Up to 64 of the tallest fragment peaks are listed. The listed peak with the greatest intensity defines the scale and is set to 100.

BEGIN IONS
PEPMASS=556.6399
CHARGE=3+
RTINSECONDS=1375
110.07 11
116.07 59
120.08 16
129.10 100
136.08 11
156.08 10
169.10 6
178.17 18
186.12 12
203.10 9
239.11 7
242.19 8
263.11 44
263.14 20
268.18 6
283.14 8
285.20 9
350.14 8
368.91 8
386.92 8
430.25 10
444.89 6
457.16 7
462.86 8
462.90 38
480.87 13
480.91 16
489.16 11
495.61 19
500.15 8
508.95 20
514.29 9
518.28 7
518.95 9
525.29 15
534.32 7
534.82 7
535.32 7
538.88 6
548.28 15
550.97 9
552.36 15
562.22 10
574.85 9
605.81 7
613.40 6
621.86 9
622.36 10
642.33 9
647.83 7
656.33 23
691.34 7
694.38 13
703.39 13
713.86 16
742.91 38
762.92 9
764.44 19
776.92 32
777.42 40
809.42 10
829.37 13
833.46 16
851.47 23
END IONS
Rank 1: LKTHKHNPASKYFP
Est. probability: 90%
PTMs: none
Precursor mass error: +2.1 ppm
Intensity explained: 29%
Backbone bonds with an ion: 6 of 13
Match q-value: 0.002
Order not shown by the fragments: L1-K2, T3-N7, P8-A9, S10-K11
Annotated peaks: y1 (116.07); y2 (263.14); y7 (809.42); y12(2+) (713.86); b2 (242.19); b7(2+) (430.25); b9(2+) (514.29); b11(2+) (621.86); b12(2+) (703.39); b13(2+) (776.92); b12-18(2+) (694.38); immonium H (110.07); immonium F (120.08); immonium Y (136.08); b11(2+) 13C (622.36); b13(2+) 13C (777.42)

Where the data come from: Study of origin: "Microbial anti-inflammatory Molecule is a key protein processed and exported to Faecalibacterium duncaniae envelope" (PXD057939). The sample analysed here came from Faecalibacterium duncaniae. Sample conditions: strain: A2-165; medium: BHIS-GAC (brain heart infusion, yeast extract, glucose, acetate, cysteine); material: culture supernatant; extract: Oasis HLB solid-phase extraction, 10 kDa filtrate (peptides); time: 25 h (late stationary phase). Digestion enzyme: none used. Mass spectrometer: Orbitrap Fusion Lumos. Fragmentation method: HCD.